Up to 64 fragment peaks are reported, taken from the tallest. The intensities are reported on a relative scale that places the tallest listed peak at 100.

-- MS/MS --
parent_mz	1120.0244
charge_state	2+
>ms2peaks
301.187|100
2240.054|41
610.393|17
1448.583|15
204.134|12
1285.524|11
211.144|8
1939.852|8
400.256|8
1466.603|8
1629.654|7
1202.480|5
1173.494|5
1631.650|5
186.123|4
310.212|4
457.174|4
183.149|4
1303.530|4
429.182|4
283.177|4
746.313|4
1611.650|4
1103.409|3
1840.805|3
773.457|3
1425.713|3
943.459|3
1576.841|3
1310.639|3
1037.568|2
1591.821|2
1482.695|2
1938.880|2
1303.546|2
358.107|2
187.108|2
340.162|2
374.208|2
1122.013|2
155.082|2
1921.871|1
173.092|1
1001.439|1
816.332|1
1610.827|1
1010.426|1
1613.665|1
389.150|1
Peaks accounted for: int(PG) at 155.08 | int(PL-CO) at 183.15 | y2-H2O at 186.12 | y2-NH3 at 187.11 | y2 at 204.13 | int(PL) at 211.14 | y3-H2O at 283.18 | y3 at 301.19 | int(PLV) at 310.21 | b3 at 358.11 | int(YPL) at 374.21 | int(C(+57.02)EV) at 389.15 | y4 at 400.26 | a4 at 429.18 | b4 at 457.17 | y6 at 610.39 | y7 at 773.46 | y9 at 1037.57 | b10 at 1103.41 | b11 at 1202.48 | b12-H2O at 1285.52 | b12 at 1303.53 | y12 at 1425.71 | b13-H2O at 1448.58 | b13 at 1466.60 | y14 at 1610.83 | b14-H2O at 1611.65 | b14 at 1629.65
Possible peptides:
1. C(+39.99)VDVGDGKC(+57.02)EVTYYPLVPGK [70%]
2. something unlisted [30%]
Neutral mass: 2238.034 Da

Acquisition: The biological material was derived from Nematostella vectensis. For digestion, trypsin was used. Acquisition instrument: Q Exactive. Charge deconvolution was applied to those fragments whose charge was readable.